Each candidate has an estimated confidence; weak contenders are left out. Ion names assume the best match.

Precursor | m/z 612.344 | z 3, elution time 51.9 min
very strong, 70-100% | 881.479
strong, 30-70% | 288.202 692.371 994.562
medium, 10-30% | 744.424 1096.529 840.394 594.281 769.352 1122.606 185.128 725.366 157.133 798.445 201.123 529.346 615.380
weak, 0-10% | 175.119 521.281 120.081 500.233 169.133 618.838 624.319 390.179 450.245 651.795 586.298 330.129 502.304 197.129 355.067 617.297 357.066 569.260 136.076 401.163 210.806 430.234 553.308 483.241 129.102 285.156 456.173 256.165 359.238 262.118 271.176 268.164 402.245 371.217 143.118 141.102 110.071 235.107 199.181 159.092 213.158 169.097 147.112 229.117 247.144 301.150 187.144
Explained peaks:
175.119  y1
288.202  y2
615.380  y5
744.424  y6
881.479  y7
994.562  y8
618.838  y10²⁺
692.371  y11²⁺
185.128  b2
256.165  b3
271.176  y2-NH3
553.308  y9-NH3²⁺
157.133  a2
141.102  internal-AP-CO
169.097  internal-AP
169.133  internal-PV-CO
197.129  internal-PV
201.123  internal-DI-CO
213.158  internal-LV
229.117  internal-DI
247.144  internal-VF
262.118  internal-FN
268.164  internal-APV
390.179  internal-FNQ
586.298  internal-PVFNQ
110.071  immonium H
120.081  immonium F
Candidate peptides:
1. ALAPVFNQLHELVDIR, probability 0.99
PTMs: none
Formula: C84H135N23O23
Theoretical neutral mass: 1834.0101 Da
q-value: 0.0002

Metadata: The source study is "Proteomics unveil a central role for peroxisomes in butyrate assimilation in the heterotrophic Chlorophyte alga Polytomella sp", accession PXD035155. The sample was obtained from Polytomella sp. SAG 198.80. Conditions of this sample: strain: SAG 198.80; material: cells; medium: HBP medium with butyrate (1 gC/L); time: exponential growth phase. Proteolysis was carried out with trypsin. Spectra were acquired on Q Exactive HF.